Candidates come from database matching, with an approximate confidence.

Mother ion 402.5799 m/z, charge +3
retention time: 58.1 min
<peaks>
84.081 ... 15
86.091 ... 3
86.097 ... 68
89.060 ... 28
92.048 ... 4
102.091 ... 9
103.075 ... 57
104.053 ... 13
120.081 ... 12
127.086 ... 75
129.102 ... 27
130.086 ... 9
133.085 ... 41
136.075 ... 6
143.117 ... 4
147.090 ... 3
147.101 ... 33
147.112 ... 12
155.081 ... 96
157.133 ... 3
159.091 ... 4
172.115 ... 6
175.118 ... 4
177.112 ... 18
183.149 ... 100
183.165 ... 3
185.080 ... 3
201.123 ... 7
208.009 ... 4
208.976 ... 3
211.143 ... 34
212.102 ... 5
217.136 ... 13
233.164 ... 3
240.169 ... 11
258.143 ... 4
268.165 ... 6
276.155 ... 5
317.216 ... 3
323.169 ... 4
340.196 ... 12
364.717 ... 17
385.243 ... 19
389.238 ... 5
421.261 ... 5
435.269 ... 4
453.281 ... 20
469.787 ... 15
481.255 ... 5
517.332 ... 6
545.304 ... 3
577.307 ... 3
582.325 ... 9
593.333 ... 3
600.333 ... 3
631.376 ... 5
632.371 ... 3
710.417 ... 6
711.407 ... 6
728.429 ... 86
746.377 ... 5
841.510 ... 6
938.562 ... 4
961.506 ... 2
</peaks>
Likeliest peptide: GPIPLPNKIEK
P(correct): 0.99
Lower-ranked matches: none
Modified residues: none; Formula: C56H96N14O15; Precursor mass error: -0.1 ppm; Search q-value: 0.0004; Precursor neutral mass: 1204.718 Da; Stretches of unproven order: G1-P2
Peak labels: int PI-CO at 183.149, b2+ at 155.081, y6+ at 728.429, a2+ at 127.086, imm. L/I at 86.097, int PI at 211.143, y1-H2O+ at 129.102, int LPNK at 453.281, y6++ at 364.717, imm. K-NH3 at 84.081, y8++ at 469.787, y1+ at 147.112, int PNK at 340.196, a3+ at 240.169, int PNKIE at 582.325, y1-NH3+ at 130.086, y4+ at 517.332, y7+ at 841.510, b3+ at 268.165, y6-NH3+ at 711.407, y6-H2O+ at 710.417, y5+ at 631.376, y7++ at 421.261, y2+ at 276.155, y3+ at 389.238, int PN at 212.102, y2-H2O+ at 258.143, y8+ at 938.562, int PIPLPN at 632.371

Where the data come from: The peptides result from digestion with trypsin. These are HCD spectra acquired on Q Exactive.